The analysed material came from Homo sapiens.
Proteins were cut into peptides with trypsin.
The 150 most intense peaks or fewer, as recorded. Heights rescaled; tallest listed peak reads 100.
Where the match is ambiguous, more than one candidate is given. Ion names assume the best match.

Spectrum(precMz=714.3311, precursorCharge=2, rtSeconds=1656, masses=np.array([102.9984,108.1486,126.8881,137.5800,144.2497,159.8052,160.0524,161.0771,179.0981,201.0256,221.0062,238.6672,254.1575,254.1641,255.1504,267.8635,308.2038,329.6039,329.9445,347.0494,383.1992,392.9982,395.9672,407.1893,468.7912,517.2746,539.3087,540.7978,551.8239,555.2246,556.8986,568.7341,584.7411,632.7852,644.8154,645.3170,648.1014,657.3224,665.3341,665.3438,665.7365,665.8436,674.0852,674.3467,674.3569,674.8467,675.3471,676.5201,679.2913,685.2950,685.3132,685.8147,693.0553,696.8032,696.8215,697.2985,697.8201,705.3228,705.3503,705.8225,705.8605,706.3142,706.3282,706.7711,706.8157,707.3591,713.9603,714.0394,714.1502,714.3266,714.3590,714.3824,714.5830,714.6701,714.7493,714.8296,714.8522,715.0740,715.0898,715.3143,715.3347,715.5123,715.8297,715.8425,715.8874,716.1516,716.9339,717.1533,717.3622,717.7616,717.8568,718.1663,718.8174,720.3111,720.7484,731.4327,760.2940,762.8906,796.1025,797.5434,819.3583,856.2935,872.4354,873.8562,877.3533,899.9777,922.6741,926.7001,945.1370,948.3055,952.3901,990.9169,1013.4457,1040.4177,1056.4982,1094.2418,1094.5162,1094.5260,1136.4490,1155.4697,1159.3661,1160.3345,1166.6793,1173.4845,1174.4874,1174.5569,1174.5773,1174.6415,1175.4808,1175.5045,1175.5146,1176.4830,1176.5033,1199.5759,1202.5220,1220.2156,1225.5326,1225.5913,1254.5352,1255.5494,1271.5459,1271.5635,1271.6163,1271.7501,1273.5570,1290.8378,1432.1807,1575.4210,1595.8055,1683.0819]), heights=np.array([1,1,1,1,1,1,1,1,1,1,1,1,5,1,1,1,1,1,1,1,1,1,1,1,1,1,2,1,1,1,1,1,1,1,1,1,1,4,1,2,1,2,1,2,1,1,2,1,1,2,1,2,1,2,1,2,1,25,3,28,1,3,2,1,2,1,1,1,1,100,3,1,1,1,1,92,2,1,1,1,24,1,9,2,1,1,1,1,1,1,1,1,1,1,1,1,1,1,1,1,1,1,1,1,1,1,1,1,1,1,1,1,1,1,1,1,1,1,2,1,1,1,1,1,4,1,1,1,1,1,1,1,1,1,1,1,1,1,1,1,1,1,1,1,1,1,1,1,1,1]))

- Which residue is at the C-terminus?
  R, arginine.

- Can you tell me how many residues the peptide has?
  The peptide has 10 residues.

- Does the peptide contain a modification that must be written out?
  Yes. Present: phosphorylation on Y6.

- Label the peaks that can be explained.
  517.2746 y4, 760.2940 y5 +Y(ph), 1174.4874 y8 +WVE, 1271.5459 y9 +P, 254.1641 b2 +RP, 539.3087 b4 +WV, 1040.4177 b7 +EY(ph)E, 1254.5352 y9-NH3, 1136.4490 b8-H2O, 568.7341 b8-H2O^2, 665.3341 parent-H3PO4^2, 705.3228 parent-H2O^2, 705.8225 parent-NH3^2, 714.3266 parent^2, 706.3282 parent-NH3^2 13C, 1255.5494 y9-NH3 13C

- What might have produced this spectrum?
  RPWVEY(ph)ENVR - very high

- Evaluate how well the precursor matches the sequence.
  Using the theoretical m/z of 714.3270, one obtains an error of +5.7 ppm.